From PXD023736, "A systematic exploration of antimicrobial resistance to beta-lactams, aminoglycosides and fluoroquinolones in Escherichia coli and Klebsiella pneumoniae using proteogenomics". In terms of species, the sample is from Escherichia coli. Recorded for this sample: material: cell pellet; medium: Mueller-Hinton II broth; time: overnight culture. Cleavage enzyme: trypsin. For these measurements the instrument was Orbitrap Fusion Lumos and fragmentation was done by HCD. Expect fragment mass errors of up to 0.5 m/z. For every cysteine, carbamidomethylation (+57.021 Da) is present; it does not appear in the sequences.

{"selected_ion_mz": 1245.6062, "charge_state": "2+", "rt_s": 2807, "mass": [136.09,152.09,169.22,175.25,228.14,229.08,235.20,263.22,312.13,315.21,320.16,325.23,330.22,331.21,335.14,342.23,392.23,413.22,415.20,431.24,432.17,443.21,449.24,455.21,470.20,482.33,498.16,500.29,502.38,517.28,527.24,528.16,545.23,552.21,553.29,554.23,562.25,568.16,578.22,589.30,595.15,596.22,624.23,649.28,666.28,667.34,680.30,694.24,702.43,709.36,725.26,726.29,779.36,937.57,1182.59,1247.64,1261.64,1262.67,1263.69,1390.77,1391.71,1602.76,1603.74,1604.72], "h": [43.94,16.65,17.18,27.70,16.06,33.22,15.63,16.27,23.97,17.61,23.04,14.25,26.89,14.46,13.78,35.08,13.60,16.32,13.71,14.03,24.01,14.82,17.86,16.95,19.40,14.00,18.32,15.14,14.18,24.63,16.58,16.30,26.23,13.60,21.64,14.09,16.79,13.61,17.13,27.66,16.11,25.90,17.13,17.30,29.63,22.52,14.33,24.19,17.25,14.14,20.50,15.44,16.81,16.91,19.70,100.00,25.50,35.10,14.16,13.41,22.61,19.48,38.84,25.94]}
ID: VYGYNNIPDEPVQASLIM[+15.9949]GTHR
Reliability: 65%
Next best: INNAGAANAMNLCCTALLASRQR (prob. 15%)
The fragments do not clearly separate these candidates.
Interpreted peaks for the first candidate:
m/z 136.09: imm(Y)
m/z 175.25: y1
m/z 235.20: a2
m/z 263.22: b2
m/z 312.13: y2
m/z 320.16: b3
m/z 413.22: y3
m/z 455.21: a4
m/z 470.20: y4
m/z 694.24: b6-NH3
m/z 1262.67: b11
m/z 1263.69: b11 13C